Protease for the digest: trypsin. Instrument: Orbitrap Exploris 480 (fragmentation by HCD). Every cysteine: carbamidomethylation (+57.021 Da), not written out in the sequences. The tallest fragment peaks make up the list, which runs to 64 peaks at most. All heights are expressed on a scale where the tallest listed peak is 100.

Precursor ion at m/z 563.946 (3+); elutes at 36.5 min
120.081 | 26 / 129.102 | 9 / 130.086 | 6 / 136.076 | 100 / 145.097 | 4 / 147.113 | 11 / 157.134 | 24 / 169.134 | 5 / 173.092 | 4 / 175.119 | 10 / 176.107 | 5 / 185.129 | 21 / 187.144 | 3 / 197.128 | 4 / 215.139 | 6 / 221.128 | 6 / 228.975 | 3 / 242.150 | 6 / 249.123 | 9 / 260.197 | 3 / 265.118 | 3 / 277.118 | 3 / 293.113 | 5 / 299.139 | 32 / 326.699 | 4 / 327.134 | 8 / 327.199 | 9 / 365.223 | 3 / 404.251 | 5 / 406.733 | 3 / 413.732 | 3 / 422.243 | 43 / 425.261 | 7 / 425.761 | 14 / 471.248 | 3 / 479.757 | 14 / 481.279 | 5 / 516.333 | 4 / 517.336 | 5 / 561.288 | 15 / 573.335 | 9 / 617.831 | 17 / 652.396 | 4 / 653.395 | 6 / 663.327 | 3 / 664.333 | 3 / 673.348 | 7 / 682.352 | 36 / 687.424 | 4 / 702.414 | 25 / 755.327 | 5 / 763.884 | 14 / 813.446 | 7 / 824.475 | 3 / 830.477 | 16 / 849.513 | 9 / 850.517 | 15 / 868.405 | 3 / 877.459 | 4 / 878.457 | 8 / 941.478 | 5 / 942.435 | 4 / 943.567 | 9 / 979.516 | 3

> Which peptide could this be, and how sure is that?
YYELYN(+0.98)NRPISTR
Match probability: 95%
Other possibilities: YYELYNN(+0.98)RPISTR - 5%
The doubt is over which residue is modified.

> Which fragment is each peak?
| m/z | ion |
|---|---|
| 175.119 | y1 |
| 573.335 | y5 |
| 365.223 | y6^2 |
| 422.243 | y7^2 |
| 479.757 | y8^2 |
| 561.288 | y9^2 |
| 617.831 | y10^2 |
| 682.352 | y11^2 |
| 763.884 | y12^2 |
| 327.134 | b2 |
| 413.732 | y7-17^2 |
| 941.478 | y8-17 |
| 471.248 | y8-17^2 |
| 673.348 | y11-18^2 |
| 299.139 | a2 |
| 265.118 | internal YE-28 |
| 293.113 | internal YE |
| 136.076 | Y immonium |

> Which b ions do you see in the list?
b2.